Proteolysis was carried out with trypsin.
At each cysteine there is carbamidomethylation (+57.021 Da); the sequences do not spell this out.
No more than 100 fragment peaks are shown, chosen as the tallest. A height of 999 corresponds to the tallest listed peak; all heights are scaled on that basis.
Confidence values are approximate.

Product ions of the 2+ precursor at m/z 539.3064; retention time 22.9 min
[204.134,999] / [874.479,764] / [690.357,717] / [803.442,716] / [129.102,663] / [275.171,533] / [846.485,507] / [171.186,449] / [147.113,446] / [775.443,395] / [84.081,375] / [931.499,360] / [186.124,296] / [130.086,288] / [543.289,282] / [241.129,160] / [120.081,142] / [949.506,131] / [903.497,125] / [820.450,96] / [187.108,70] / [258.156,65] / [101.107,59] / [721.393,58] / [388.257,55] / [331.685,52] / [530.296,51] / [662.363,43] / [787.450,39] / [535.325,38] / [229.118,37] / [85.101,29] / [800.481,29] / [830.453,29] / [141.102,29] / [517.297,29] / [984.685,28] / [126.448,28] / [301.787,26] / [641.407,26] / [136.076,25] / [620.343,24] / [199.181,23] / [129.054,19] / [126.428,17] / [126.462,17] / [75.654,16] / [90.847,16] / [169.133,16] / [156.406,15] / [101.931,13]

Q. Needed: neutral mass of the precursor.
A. Neutral mass: 1076.598 Da; formula: (m/z − 1.00728) × 2.

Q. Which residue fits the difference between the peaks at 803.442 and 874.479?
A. The match is alanine (A): gap 71.037, residue mass 71.037.

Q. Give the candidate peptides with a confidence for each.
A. TRVGEFLAGK 0.99

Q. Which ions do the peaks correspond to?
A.
84.081	imm(K-NH3)
101.107	imm(K)
120.081	imm(F)
129.102	y1-H2O
130.086	y1-NH3
147.113	y1
186.124	y2-H2O
187.108	y2-NH3
204.134	y2
241.129	b2-NH3
258.156	b2
275.171	y3
388.257	y4
530.296	precursor-H2O^2+
535.325	y5
543.289	b5
662.363	a6
690.357	b6
721.393	y7
775.443	a7
803.442	b7
820.450	y8
846.485	a8
874.479	b8
931.499	b9

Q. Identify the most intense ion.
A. The peak at m/z 204.134 belongs to y2, i.e. the last 2 residues (GK), charge 1+.

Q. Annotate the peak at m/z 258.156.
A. The ion at m/z 258.156 is b2, corresponding to the first 2 residues (TR), charge 1+.